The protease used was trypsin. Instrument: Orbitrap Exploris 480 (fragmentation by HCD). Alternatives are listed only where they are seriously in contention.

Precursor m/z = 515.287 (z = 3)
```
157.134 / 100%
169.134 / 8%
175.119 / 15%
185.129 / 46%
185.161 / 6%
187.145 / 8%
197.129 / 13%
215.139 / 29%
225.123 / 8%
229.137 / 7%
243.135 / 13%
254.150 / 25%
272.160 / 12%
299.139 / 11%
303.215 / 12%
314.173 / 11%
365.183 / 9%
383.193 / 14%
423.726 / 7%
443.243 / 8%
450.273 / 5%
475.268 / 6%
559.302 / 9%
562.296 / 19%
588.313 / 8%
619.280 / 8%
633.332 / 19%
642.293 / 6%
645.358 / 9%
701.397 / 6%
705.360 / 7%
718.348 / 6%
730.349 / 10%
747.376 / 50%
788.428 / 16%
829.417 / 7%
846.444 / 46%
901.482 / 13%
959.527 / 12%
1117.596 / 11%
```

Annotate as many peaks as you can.
m/z 303.215: y2
m/z 475.268: y4
m/z 562.296: y5
m/z 633.332: y6
m/z 747.376: y7
m/z 846.444: y8
m/z 423.726: y8 2+
m/z 959.527: y9
m/z 1117.596: y11
m/z 559.302: y11 2+
m/z 185.129: b2
m/z 314.173: b3
m/z 730.349: y7-NH3
m/z 365.183: y7-H2O 2+
m/z 829.417: y8-NH3
m/z 157.134: a2
m/z 187.145: internal TI-CO
m/z 197.129: internal TI-H2O
m/z 215.139: internal TI
m/z 225.123: internal LE-H2O
m/z 243.135: internal LE
m/z 254.150: internal LGT-H2O
m/z 272.160: internal LGT

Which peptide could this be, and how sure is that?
{"ALELGTIVNASGDRK": "99%"}

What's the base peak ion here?
The signal at m/z 157.134 is annotated a2: the first 2 residues (AL), charge 1+, minus CO.